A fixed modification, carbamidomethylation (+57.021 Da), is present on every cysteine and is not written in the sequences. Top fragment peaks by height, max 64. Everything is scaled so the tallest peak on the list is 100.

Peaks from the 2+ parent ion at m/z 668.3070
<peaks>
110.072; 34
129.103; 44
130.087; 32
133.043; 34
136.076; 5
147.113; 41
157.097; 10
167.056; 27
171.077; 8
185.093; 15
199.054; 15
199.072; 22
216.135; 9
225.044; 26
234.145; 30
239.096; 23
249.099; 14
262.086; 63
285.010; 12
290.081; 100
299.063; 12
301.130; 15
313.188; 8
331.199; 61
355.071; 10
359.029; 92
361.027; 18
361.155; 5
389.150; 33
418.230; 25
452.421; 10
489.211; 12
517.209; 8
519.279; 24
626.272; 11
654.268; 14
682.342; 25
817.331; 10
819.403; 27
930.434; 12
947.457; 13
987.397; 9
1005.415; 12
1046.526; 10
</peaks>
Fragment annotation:
mz,ion
147.11,y1 +K
234.15,y2 +S
331.20,y3 +P
418.23,y4 +S
519.28,y5 +T
682.34,y6 +Y
819.40,y7 +H
947.46,y8 +Q
1046.53,y9 +V
290.08,b2 +CE
389.15,b3 +V
517.21,b4 +Q
654.27,b5 +H
817.33,b6 +Y
1005.42,b8 +TS
129.10,y1-H2O
130.09,y1-NH3
216.14,y2-H2O
313.19,y3-H2O
930.43,y8-NH3
987.40,b8-H2O
133.04,a1
262.09,a2
361.16,a3
489.21,a4
626.27,a5
157.10,int SP-CO
185.09,int SP
301.13,int HY
110.07,imm. H
136.08,imm. Y
Call: CEVQHYTSPSK
Est. probability: 99%
PTMs: only the fixed ones
Calculated monoisotopic mass: 1334.5925 Da
Error: +5.2 ppm
Bond coverage: 9 of 10
Order taken from the database: C1-E2

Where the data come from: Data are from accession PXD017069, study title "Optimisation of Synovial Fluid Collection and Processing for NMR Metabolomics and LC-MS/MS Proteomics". The sample is from Equus caballus. The sample: material: synovial fluid; digestion: Lys-C then trypsin. Proteins were subjected to digestion with trypsin. Acquisition was done on Q Exactive.